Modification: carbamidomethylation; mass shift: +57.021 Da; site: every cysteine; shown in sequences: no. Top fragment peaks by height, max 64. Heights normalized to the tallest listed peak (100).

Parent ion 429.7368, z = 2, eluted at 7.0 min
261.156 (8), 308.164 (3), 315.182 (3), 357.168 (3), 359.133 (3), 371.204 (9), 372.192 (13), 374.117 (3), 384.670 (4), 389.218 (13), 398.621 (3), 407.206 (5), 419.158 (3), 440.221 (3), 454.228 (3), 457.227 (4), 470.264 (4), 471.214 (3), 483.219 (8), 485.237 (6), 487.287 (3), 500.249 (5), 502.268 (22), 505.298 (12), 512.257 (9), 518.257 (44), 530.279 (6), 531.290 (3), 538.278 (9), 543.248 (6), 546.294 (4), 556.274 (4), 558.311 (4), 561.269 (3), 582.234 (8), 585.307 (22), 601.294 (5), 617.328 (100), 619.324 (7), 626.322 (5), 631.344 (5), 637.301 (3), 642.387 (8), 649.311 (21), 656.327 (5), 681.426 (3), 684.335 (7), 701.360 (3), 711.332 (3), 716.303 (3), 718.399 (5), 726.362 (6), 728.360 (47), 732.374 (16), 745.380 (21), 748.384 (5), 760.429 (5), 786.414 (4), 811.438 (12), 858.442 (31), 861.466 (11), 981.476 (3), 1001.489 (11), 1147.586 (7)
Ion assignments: 261.156 [y2+], 389.218 [y3+], 518.257 [y4+], 617.328 [y5+], 745.380 [y6+], 470.264 [b4+], 371.204 [y3-H2O+], 372.192 [y3-NH3+], 500.249 [y4-H2O+], 728.360 [y6-NH3+], 485.237 [int. QVEQ]
Best hit: LQVEQNK - 98%
Mods: none
Calculated mass: 857.4607 Da
Bonds covered: 5 of 6
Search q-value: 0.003
Protein's organism: Mus musculus
Precursor neutral mass: 857.459 Da
Residues the ladder does not order: N6-K7

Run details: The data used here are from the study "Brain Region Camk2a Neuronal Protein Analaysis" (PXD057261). Sampled organism(s): Mus musculus. The sample: extract: BONCAT-labelled protein enrichment (DBCO beads). Cleavage enzyme: trypsin. Instrument | timsTOF Pro.